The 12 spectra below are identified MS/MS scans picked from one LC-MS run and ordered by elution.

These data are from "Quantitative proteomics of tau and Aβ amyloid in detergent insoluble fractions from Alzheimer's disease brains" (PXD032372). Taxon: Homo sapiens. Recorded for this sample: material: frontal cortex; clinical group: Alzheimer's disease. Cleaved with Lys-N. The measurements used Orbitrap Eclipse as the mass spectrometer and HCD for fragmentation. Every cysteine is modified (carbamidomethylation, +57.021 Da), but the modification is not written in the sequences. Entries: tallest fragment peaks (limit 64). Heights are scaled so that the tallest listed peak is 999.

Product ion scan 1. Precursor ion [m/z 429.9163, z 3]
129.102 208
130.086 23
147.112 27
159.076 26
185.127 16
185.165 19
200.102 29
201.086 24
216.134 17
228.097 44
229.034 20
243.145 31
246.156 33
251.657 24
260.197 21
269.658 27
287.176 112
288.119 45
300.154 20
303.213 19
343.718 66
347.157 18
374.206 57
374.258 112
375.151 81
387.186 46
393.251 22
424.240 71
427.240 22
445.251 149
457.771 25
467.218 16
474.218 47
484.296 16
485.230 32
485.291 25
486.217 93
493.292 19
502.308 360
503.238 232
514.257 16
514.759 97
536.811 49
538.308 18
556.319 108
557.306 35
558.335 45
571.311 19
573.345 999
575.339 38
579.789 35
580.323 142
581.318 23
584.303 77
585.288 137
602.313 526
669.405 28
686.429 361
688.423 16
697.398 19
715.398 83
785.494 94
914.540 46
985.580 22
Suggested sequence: KSSAEVIAQARK [0.99]
Formula: C54H98N18O18 | Mass error: -2.8 ppm | Bond coverage: 10 of 11 | Source protein: Dihydropyrimidinase-related protein 2 (DPYSL2, Q16555) | Residues: 258-269
Ions assigned: 129.10 y_1-H2O; 130.09 y_1-NH3; 147.11 y_1; 159.08 internal SA; 185.13 internal IA; 200.10 internal AQ; 201.09 internal AE; 216.13 b_2; 243.15 y_4-NH3++; 251.66 y_4++; 287.18 y_5++; 288.12 internal SAE; 300.15 internal AEV; 303.21 y_2; 343.72 y_6++; 374.21 b_4; 375.15 internal SSAE; 387.19 internal SAEV; 393.25 y_7++; 424.24 precursor-NH3+++; 427.24 internal AQAR; 457.77 y_8++; 484.30 y_4-H2O; 485.23 b_5-H2O; 486.22 b_5-NH3; 493.29 y_9++; 502.31 y_4; 536.81 y_10++; 556.32 y_5-NH3; 573.35 y_5; 580.32 y_11++; 584.30 b_6-H2O; 585.29 b_6-NH3; 602.31 b_6; 669.41 y_6-NH3; 686.43 y_6; 715.40 b_7; 785.49 y_7; 914.54 y_8; 985.58 y_9

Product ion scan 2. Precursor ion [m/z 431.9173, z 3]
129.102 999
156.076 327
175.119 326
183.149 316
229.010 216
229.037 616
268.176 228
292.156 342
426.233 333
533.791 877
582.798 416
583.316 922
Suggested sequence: KVQLIEDRHR [0.90]
Formula: C55H96N20O16 | Mass error: -1.0 ppm | Bond coverage: 3 of 9 | Source protein: Spectrin beta chain, erythrocytic (SPTB, P11277) | Residues: 1248-1257
Ions assigned: 175.12 y_1; 292.16 y_4++; 533.79 y_8++; 583.32 y_4

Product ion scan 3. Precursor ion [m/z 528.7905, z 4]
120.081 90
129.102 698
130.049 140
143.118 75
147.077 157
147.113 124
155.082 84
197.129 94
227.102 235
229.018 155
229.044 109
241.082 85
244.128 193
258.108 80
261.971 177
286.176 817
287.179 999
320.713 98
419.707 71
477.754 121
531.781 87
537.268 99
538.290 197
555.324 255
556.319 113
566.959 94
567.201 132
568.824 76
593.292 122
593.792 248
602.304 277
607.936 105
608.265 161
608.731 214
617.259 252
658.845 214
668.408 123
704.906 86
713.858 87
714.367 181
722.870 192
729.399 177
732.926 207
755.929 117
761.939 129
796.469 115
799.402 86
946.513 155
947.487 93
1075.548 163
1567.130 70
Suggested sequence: KQLQGIQIQEAETRDQVK [0.90]
Formula: C89H154N28O31 | Mass error: -0.3 ppm | Bond coverage: 7 of 17 | Source protein: Rab GTPase-binding effector protein 1 (RABEP1, Q15276) | Residues: 541-558
Ions assigned: 120.08 b_2-H2O++; 129.10 y_1-H2O; 147.11 y_1; 538.29 b_5-NH3; 555.32 b_5; 593.29 y_10-H2O++; 593.79 y_10-NH3++; 602.30 y_10++; 658.85 y_11++; 668.41 b_6; 713.86 y_12-H2O++; 714.37 y_12-NH3++; 722.87 y_12++; 729.40 y_6-NH3; 796.47 b_7; 799.40 y_14-NH3++; 946.51 y_8; 1075.55 y_9

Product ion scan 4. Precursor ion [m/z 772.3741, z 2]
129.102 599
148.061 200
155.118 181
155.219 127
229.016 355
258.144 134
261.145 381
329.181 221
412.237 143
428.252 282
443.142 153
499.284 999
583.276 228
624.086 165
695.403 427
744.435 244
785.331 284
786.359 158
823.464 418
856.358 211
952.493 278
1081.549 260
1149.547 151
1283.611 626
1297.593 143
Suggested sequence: KEAVAPVQEESDLE [0.99]
Formula: C65H106N16O27 | Mass error: -5.0 ppm | Bond coverage: 10 of 13 | Source protein: Cytoplasmic dynein 1 intermediate chain 2 (DYNC1I2, Q13409) | Residues: 41-54
Ions assigned: 148.06 y_1; 258.14 b_2; 261.15 y_2; 329.18 b_3; 412.24 b_8++; 428.25 b_4; 499.28 b_5; 695.40 b_7; 823.46 b_8; 952.49 b_9; 1081.55 b_10; 1283.61 b_12

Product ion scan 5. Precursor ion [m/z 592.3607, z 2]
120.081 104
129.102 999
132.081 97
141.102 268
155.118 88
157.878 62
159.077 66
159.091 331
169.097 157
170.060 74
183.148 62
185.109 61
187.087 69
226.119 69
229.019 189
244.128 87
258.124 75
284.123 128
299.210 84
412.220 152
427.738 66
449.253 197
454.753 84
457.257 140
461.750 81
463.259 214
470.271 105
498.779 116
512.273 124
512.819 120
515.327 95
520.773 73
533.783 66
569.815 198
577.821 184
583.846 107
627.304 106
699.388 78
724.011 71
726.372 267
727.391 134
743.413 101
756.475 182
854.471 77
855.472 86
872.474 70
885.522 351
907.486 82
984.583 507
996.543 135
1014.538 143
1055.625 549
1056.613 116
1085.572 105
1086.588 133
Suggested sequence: KAVEQIRNIL [0.99]
Formula: C52H94N16O15 | Mass error: -1.4 ppm | Bond coverage: 6 of 9 | Source protein: Splicing factor 1 (SF1, Q15637) | Residues: 217-226
Ions assigned: 299.21 b_3; 461.75 b_8-NH3++; 470.27 b_8++; 515.33 y_4; 583.85 precursor-NH3++; 756.48 y_6; 885.52 y_7; 984.58 y_8; 1055.63 y_9

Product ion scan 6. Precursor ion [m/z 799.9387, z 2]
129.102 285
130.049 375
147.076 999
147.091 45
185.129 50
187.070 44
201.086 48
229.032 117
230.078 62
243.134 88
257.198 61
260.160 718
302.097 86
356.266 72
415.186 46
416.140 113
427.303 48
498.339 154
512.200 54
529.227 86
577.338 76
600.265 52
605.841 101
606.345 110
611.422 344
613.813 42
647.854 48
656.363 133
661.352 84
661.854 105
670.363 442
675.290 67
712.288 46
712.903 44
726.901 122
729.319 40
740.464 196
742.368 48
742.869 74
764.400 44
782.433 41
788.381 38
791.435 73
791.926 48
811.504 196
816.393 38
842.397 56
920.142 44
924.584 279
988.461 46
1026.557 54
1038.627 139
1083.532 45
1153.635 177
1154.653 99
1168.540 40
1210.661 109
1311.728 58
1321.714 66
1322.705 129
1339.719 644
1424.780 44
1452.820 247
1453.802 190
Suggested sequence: KKVAAIEALNDGELQ [0.99]
Formula: C69H119N19O24 | Mass error: -2.9 ppm | Bond coverage: 13 of 14
Ions assigned: 130.05 y_1-NH3; 147.08 y_1; 185.13 internal AI; 187.07 internal GE; 201.09 internal EA; 230.08 internal ND; 243.13 y_2-NH3; 257.20 b_2; 260.16 y_2; 302.10 internal DGE; 356.27 b_3; 416.14 internal NDGE; 427.30 b_4; 498.34 b_5; 577.34 b_11++; 605.84 b_12++; 606.35 b_12++ isotope; 611.42 b_6; 661.35 b_13-H2O++; 661.85 b_13-NH3++; 670.36 b_13++; 675.29 y_6; 726.90 b_14++; 740.46 b_7; 788.38 y_7; 791.44 precursor-NH3++; 811.50 b_8; 842.40 y_8-NH3; 924.58 b_9; 988.46 y_9; 1038.63 b_10; 1083.53 y_10-H2O; 1153.64 b_11; 1210.66 b_12; 1311.73 a_13; 1321.71 b_13-H2O; 1322.71 b_13-NH3; 1339.72 b_13; 1452.82 b_14

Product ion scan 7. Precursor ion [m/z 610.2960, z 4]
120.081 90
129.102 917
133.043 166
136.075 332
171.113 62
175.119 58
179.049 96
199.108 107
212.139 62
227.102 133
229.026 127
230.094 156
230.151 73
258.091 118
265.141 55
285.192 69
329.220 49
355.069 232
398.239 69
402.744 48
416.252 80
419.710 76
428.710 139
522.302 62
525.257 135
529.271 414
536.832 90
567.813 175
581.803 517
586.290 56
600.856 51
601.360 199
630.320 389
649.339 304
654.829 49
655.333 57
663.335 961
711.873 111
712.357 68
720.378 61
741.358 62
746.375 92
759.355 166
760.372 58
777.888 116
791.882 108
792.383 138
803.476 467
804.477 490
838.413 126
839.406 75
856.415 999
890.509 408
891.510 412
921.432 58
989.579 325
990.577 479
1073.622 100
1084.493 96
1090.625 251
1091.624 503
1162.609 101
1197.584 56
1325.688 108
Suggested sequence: KICEGFRASLYPCPETPQER [0.90]
Formula: C105H164N30O33S2 | Mass error: +1.2 ppm | Bond coverage: 9 of 19 | Source protein: V-type proton ATPase 116 kDa subunit a 1 (ATP6V0A1, Q93050) | Residues: 235-254
Ions assigned: 120.08 immonium F; 133.04 immonium C(cam); 136.08 immonium Y; 175.12 y_1; 265.14 y_4++; 419.71 y_7-H2O++; 428.71 y_7++; 525.26 b_9++; 529.27 y_4; 581.80 b_10++; 630.32 y_5; 654.83 b_11-NH3++; 655.33 b_11-NH3++ isotope; 663.34 b_11++; 711.87 b_12++; 741.36 y_6-H2O; 759.36 y_6; 791.88 b_13++; 792.38 b_13++ isotope; 838.41 y_7-H2O; 856.42 y_7; 1162.61 b_10; 1325.69 b_11
Likely co-fragmented peptide: KTVSPALISRF, charge 2, m/z 609.86; its peaks: 230.15 b_2; 329.22 b_3; 416.25 b_4; 522.30 y_4; 803.48 y_7; 890.51 y_8; 989.58 y_9; 1090.63 y_10

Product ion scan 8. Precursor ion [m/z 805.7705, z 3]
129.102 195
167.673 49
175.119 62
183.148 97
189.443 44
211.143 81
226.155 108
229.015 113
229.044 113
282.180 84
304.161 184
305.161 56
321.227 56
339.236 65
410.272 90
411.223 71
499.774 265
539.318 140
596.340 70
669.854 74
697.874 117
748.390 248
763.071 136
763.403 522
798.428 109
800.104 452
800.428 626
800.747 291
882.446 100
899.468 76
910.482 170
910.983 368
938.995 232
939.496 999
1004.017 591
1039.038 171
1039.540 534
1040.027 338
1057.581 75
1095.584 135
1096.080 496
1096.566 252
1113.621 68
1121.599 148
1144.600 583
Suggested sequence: KPLAEGPQVTGPIEVPAARAEER [0.99]
Formula: C105H175N31O34 | Mass error: -0.9 ppm | Bond coverage: 13 of 22 | Source protein: Cysteine-rich protein 2 (CRIP2, P52943) | Residues: 79-101
Ions assigned: 175.12 y_1; 226.16 b_2; 282.18 internal PLA; 304.16 y_2; 321.23 b_3-H2O; 339.24 b_3; 410.27 b_4; 411.22 b_8++; 499.77 y_9++; 539.32 b_5; 596.34 b_6; 697.87 y_13++; 748.39 y_14++; 763.07 y_22+++; 800.10 precursor-NH3+++; 882.45 y_8-NH3; 899.47 y_8; 910.48 y_17++; 910.98 y_17++ isotope; 939.00 y_18++; 1039.04 y_20++; 1095.58 y_21++

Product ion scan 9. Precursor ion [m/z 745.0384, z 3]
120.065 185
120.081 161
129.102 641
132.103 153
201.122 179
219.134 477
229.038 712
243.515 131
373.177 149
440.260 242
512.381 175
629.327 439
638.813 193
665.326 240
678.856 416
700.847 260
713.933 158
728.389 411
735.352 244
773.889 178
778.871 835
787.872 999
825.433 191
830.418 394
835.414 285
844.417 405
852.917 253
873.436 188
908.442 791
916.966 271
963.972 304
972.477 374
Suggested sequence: KDSETGENIRQAASSLQQASL [0.90]
Formula: C90H153N29O37 | Mass error: -2.2 ppm | Bond coverage: 8 of 20 | Source protein: Stress-70 protein, mitochondrial (HSPA9, P38646) | Residues: 625-645
Ions assigned: 132.10 y_1; 201.12 y_2-H2O; 219.13 y_2; 665.33 b_12++; 700.85 b_13++; 728.39 y_7-H2O; 735.35 b_14-H2O++; 778.87 b_15-H2O++; 787.87 b_15++; 835.41 b_16-H2O++; 844.42 b_16++; 908.44 b_17++; 963.97 b_18-NH3++; 972.48 b_18++

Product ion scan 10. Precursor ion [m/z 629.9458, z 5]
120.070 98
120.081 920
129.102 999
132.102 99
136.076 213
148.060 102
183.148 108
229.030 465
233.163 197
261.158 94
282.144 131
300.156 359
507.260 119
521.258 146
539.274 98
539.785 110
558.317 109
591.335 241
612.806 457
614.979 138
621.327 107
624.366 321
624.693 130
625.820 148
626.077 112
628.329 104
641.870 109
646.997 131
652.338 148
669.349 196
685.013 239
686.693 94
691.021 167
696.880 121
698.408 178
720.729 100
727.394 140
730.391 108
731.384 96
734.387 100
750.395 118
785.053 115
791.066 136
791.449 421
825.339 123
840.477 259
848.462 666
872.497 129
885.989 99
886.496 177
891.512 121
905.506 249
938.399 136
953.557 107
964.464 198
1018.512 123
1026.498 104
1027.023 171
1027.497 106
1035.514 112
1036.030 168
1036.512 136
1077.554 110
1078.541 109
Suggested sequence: KNNVRRQATTIIADNIIFLSDQTKEKE [0.90]
Formula: C135H229N41O45 | Mass error: +1.1 ppm | Bond coverage: 9 of 26 | Source protein: Single-stranded DNA-binding protein, mitochondrial (SSBP1, Q04837) | Residues: 122-148
Ions assigned: 120.08 immonium F; 148.06 y_1; 300.16 internal IAD; 539.27 y_9++; 612.81 y_10++; 641.87 b_11++; 669.35 y_11++; 698.41 b_12++; 791.45 b_14++; 848.46 b_15++; 964.46 y_8; 1077.55 y_9

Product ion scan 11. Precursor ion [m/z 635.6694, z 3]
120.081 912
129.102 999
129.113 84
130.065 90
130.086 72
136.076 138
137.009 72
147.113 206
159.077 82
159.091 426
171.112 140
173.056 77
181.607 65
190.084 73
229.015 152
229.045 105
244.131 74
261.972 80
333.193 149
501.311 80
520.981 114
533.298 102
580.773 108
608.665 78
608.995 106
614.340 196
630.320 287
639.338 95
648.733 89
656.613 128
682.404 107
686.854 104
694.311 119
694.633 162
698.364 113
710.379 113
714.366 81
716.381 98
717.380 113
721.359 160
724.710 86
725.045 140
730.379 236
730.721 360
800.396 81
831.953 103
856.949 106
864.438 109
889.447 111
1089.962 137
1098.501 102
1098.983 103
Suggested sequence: KDEVAARM(+15.99)NEVISLWK [0.90]
Formula: C83H137N23O26S | Mass error: +2.0 ppm | Bond coverage: 6 of 15 | Source protein: Spectrin alpha chain, non-erythrocytic 1 (SPTAN1, Q13813) | Residues: 646-661
Ions assigned: 129.10 y_1-H2O; 129.11 immonium R; 130.09 y_1-NH3; 147.11 y_1; 159.09 immonium W; 244.13 b_2; 333.19 y_2; 533.30 y_4; 580.77 b_10++; 614.34 precursor-CH4SO+++; 686.85 b_12++; 717.38 y_12++; 721.36 b_13-H2O++

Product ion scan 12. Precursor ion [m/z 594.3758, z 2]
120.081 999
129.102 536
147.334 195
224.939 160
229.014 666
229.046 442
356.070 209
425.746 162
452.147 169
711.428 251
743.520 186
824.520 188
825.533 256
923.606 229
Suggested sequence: KTSLAPIIVFV [0.90]
Formula: C58H98N12O14 | Mass error: +3.8 ppm | Bond coverage: 3 of 10 | Source protein: Voltage-dependent L-type calcium channel subunit beta-3 (CACNB3, P54284) | Residues: 282-292
Ions assigned: 120.08 immonium F; 711.43 b_7; 824.52 b_8; 923.61 b_9